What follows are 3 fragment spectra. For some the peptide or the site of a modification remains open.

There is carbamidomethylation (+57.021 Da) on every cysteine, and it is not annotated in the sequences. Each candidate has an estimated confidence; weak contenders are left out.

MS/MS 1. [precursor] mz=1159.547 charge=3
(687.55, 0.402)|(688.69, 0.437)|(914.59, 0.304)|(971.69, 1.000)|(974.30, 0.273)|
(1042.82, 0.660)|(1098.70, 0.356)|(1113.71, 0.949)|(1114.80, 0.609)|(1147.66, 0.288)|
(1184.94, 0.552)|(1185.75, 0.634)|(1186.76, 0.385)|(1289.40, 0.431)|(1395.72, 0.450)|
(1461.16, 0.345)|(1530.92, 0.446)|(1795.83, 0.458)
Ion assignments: y5+ = 687.55; y7+ = 914.59; y8+ = 971.69; y10+ = 1113.71; y11+ = 1184.94; y31++ = 1530.92; b21+ = 1795.83; b32++ = 1395.72; y9+ or y20++ = 1042.82; y10+ isotope = 1114.80
Top hit: GGTGGSPGSSSSSGSSREDSAPVTTVAAAGQVQQQQR
Reliability: 0.60

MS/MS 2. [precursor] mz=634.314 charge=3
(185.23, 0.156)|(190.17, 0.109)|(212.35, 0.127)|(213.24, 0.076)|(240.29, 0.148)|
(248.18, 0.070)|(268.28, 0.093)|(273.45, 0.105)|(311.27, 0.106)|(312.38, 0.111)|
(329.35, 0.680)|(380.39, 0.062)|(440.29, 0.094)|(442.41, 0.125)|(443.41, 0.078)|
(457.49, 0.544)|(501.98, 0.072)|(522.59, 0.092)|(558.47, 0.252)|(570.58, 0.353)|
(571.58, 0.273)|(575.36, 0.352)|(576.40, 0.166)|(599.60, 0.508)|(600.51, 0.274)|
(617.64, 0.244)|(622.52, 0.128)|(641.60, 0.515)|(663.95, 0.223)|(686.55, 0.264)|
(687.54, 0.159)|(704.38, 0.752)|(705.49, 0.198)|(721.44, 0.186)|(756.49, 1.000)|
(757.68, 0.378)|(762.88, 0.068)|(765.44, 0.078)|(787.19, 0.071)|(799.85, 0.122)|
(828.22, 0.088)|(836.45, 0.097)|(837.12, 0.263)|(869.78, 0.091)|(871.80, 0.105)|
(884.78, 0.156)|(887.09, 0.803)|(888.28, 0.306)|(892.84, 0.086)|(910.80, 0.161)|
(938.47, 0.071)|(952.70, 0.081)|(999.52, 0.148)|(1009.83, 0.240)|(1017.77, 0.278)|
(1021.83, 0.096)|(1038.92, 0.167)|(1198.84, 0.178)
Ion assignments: y3+ = 329.35; y4+ = 457.49; y5+ = 570.58; y6+ = 641.60; y7+ = 756.49; y8+ = 884.78; y11++ = 599.60; y12++ = 663.95; y13++ = 721.44; y15++ = 836.45; y16++ = 887.09; b5+ = 575.36; b6+ = 704.38; b9+ = 1017.77; b14++ = 787.19; y3-H2O+ = 311.27; y4-NH3+ = 440.29; b2-H2O+ = 212.35; b4-H2O+ = 442.41; b6-H2O+ = 686.55; b9-H2O+ = 999.52; b5+ isotope = 576.40; b6+ isotope = 705.49; y7+ isotope = 757.68
Top hit: KTTEDEPSEKDALQPGR
Reliability: 0.99

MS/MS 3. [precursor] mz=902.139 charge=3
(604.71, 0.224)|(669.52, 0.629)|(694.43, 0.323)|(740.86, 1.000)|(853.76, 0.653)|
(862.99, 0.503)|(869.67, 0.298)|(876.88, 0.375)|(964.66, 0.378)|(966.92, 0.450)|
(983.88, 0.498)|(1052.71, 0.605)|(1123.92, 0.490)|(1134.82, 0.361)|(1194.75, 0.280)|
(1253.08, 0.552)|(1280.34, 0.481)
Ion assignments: y5+ = 669.52; y7+ = 853.76; y9+ = 1052.71; y11+ = 1253.08; y6+ or y13++ = 740.86; y10+ or b10+ = 1123.92
Top hit: LALFHVEQGKTVEEAAQLALDYMK
Reliability: 0.90

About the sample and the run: The protease here was trypsin. Low-resolution MS/MS; allow 0.5 m/z on fragment masses.